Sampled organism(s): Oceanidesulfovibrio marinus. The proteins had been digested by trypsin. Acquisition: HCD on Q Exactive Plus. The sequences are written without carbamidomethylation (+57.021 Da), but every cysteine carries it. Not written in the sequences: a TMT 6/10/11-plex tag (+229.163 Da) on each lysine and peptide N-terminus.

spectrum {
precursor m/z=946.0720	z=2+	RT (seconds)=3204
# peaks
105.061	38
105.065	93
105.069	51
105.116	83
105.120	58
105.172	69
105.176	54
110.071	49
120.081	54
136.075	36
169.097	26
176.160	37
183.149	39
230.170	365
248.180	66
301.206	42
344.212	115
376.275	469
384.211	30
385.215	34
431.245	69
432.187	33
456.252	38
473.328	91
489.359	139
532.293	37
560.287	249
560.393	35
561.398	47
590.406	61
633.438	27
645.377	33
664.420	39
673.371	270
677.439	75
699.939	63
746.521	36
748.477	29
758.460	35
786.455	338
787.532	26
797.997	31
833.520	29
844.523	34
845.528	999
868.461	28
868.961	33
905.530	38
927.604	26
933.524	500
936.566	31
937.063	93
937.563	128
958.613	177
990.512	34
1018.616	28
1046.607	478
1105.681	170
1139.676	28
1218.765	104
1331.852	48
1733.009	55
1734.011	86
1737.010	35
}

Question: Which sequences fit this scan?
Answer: NSELLFIPASTLK
Probability correct: 99%

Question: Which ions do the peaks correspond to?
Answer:
ion	m/z
y6	845.528
b6	933.524
b7	1046.607
y1	376.275
intact tag	230.170
b5	786.455
b4	673.371
b3	560.287
y7	958.613
y8	1105.681
y2	489.359
precursor-17^2+	937.563
b1	344.212
y9	1218.765
precursor-18^2+	937.063
y4	677.439
b2	431.245
y3	590.406
immonium F	120.081
y10	1331.852
a6	905.530
a3	532.293
a5	758.460
a4	645.377
y5	748.477
a7	1018.616
internal PA	169.097

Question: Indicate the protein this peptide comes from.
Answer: D-alanyl-D-alanine carboxypeptidase/D-alanyl-D-alanine-endopeptidase (dacB, A0ABX6NGR9), residues 99 to 111.

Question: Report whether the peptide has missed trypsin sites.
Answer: Zero missed sites.